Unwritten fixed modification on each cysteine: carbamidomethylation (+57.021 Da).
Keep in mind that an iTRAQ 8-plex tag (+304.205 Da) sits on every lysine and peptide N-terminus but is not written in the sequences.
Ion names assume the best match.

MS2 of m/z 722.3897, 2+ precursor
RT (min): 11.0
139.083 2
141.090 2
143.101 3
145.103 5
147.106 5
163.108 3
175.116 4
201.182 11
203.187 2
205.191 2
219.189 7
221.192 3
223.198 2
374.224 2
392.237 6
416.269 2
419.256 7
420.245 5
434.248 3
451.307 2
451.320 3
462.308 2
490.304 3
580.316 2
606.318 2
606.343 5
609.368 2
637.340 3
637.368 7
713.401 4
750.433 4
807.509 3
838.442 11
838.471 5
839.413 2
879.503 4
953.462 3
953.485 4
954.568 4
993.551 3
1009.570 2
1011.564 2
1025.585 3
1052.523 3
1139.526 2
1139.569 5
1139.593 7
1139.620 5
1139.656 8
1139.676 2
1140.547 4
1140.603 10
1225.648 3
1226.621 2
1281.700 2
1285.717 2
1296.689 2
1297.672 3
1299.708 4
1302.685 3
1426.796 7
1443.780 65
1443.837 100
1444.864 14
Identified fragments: 175.116 is y1 +R, 416.269 is y4 +AGL, 838.442 is y8, 953.462 is y9 +N[Deamidated], 1052.523 is y10 +V, 392.237 is b1 +S, 606.343 is b3 +VN[Deamidated], 1139.569 is b9-17
Interpretation: SVN[Deamidated]GTTYAGLR
Confidence: 45%

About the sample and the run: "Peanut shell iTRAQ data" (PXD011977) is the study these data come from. Species of origin: Arachis hypogaea. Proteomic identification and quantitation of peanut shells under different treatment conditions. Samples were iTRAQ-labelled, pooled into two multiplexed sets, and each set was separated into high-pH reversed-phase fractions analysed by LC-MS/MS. iTRAQ-labelled peptides pooled, fractionated by high-pH (pH 9.8) reversed-phase HPLC on a Prominence system, fractions analysed on a TripleTOF 5600. Conditions of this sample: run type: fraction series; material: shell; extract: high-pH reversed-phase peptide fraction; itraq channels: mixed treatment conditions. Digestion protease: trypsin. Measurements were performed with TripleTOF 5600 as the instrument.